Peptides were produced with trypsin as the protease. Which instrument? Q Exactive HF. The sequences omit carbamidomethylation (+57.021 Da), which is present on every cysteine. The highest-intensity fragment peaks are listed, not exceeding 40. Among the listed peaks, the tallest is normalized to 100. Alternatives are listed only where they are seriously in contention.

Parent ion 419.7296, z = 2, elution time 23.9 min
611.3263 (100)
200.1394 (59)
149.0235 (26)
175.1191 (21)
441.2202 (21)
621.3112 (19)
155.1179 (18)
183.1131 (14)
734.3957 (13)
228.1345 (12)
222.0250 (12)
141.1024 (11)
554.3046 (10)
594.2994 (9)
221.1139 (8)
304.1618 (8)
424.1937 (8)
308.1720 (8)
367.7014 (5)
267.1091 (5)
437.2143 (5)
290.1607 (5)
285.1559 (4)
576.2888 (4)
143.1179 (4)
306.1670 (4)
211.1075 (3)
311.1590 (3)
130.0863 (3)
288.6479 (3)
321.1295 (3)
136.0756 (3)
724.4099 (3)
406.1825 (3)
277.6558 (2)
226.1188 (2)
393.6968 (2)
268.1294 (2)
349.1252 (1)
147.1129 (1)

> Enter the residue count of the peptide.
Length: 7 residues.

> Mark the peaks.
- y1 +R, 175.1191
- y2 +E, 304.1618
- y3 +H, 441.2202
- y4 +I, 554.3046
- y4++, 277.6558
- y5 +G, 611.3263
- y5++, 306.1670
- y6 +I, 724.4099
- b2 +NI, 228.1345
- b3 +G, 285.1559
- y3-NH3, 424.1937
- y5-NH3, 594.2994
- b2-NH3, 211.1075
- b3-NH3, 268.1294
- a2, 200.1394
- internal-HE, 267.1091
- internal-GIH, 308.1720
- internal-GIHE, 437.2143

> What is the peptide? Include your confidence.
1) NIGIHER (prob. 0.99)